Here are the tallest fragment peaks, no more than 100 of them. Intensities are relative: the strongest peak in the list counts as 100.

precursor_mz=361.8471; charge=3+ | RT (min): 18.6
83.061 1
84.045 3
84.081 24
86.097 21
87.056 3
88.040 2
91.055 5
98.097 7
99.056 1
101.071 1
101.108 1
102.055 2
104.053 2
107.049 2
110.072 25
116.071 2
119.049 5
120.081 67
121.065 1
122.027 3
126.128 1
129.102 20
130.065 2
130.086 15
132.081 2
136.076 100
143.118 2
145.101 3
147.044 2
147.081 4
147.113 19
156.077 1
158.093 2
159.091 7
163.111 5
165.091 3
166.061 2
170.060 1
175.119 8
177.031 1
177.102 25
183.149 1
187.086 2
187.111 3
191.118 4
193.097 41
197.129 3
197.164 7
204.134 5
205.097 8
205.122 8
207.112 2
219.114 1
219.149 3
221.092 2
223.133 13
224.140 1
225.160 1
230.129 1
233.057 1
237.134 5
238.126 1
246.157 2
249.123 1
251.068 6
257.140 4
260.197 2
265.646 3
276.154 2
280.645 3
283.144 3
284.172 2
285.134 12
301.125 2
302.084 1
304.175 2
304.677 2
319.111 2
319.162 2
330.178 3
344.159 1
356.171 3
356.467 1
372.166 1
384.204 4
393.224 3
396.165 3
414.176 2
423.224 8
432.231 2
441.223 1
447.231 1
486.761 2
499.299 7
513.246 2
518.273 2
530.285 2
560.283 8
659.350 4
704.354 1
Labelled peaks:
y1 +K	147.113
y2 +E	276.154
y3 +F	423.224
y4 +H	560.283
y4++	280.645
y5 +V	659.350
y5++	330.178
b2 +GY	221.092
y1-H2O	129.102
y1-NH3	130.086
a2	193.097
parent-NH3+++	356.171
internal GF-CO	177.102
internal GF	205.097
internal VH	237.134
internal HF-CO	257.140
internal HF	285.134
internal FVH	384.204
internal HFE-H2O	396.165
internal HFE	414.176
internal GFVH	441.223
internal VHFE	513.246
imm(E-H2O)	84.045
imm(K-NH3)	84.081
imm(K)	101.108
imm(E)	102.055
imm(H)	110.072
imm(F)	120.081
imm(Y)	136.076
Suggested sequence: GYGFVHFEK
Estimated confidence: 98%
Monoisotopic mass: 1082.5185 Da; Precursor mass error: +0.9 ppm; Share of listed intensity explained: 66%; Backbone bonds with an ion: 6 of 8; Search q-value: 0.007; Neutral mass: 1082.519 Da; Order taken from the database: G1-Y2, G3-F4

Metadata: Proteins were cut into peptides with trypsin. Recorded with HCD fragmentation (instrument: Q Exactive).